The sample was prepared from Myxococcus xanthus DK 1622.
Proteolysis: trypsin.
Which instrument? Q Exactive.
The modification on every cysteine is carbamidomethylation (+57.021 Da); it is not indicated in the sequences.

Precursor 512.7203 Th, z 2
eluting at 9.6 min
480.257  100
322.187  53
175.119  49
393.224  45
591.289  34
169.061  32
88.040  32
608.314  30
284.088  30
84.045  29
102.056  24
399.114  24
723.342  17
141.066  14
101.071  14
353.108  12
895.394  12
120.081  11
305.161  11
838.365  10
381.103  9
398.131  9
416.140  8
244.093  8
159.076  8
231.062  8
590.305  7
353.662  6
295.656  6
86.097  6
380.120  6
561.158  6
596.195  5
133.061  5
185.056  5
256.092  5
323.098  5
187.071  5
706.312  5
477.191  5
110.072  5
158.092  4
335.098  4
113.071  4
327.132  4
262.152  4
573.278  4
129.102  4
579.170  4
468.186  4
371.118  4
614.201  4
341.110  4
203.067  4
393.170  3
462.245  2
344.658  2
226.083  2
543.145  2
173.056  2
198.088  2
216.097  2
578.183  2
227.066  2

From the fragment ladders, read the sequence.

Precursor neutral mass is 1023.426 Da (m/z 512.7203, charge state 2+).

y series, read from the C-terminus, beginning at water plus a proton (19.018):
y1 175.119: +156.101 = R
y2 322.187: +147.068 = F
y3 393.224: +71.037 = A
y4 480.257: +87.033 = S
y5 608.314: +128.057 = Q
y6 723.342: +115.028 = D
y7 838.365: +115.023 = D
y8 895.394: +57.029 = G
Subtracting the last y ion from MH+: 129.04 = E

Result: EGDDQSAFR, 1023.426 Da (calculated).

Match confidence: 99%
Labelled peaks: 175.12 [y1]; 322.19 [y2]; 393.22 [y3]; 480.26 [y4]; 608.31 [y5]; 723.34 [y6]; 838.37 [y7]; 895.39 [y8]; 187.07 [b2]; 158.09 [y1-NH3]; 305.16 [y2-NH3]; 462.25 [y4-H2O]; 590.31 [y5-H2O]; 591.29 [y5-NH3]; 295.66 [y5-H2O²⁺]; 706.31 [y6-NH3]; 353.66 [y6-NH3²⁺]; 169.06 [b2-H2O]; 284.09 [b3-H2O]; 399.11 [b4-H2O]; 614.20 [b6-H2O]; 102.06 [a1]; 159.08 [a2]; 173.06 [int(GD)]; 198.09 [int(QS-H2O)]; 203.07 [int(DD-CO)]; 216.10 [int(QS)]; 231.06 [int(DD)]; 244.09 [int(DQ)]; 416.14 [int(GDDQ)]; 84.05 [immonium E-H2O]; 88.04 [immonium D]; 101.07 [immonium Q]; 120.08 [immonium F]